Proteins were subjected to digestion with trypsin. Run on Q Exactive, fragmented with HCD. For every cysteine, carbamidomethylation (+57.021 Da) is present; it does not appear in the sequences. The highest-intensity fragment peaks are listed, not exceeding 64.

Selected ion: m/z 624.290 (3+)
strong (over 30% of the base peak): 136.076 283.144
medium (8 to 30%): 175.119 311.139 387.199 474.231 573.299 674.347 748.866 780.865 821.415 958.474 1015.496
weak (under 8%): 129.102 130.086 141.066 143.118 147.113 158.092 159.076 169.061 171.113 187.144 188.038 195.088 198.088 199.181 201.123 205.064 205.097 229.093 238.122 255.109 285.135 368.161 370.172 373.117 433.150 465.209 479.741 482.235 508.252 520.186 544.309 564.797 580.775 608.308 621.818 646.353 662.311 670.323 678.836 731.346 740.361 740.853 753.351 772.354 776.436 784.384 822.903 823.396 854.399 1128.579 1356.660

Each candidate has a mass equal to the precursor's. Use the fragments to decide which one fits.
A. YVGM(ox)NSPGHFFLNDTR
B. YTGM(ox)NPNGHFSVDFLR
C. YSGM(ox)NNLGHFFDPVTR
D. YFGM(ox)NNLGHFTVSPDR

YFGM(ox)NNLGHFTVSPDR, candidate D. b and y ions matched: 2 for A, 2 for B, 2 for C and 19 for D.

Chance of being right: 99%
Peaks accounted for:
136.076  immonium Y
143.118  internal LG-CO
158.092  y1-NH3+
171.113  internal LG
175.119  y1+
195.088  internal GH
201.123  internal TV
205.064  internal GM(ox)
205.097  internal FG
229.093  internal NN
283.144  a2+
285.135  internal HF
311.139  b2+
368.161  b3+
370.172  y3-NH3+
387.199  y3+
433.150  internal GM(ox)NN
474.231  y4+
479.741  y8++
508.252  y9++
564.797  y10++
573.299  y5+
621.818  y11++
670.323  y12-NH3++
674.347  y6+
678.836  y12++
748.866  y14-CH4SO++
772.354  y14-NH3++
780.865  y14++
821.415  y7+
854.399  y15++
958.474  y8+
1015.496  y9+
1128.579  y10+
1356.660  y12+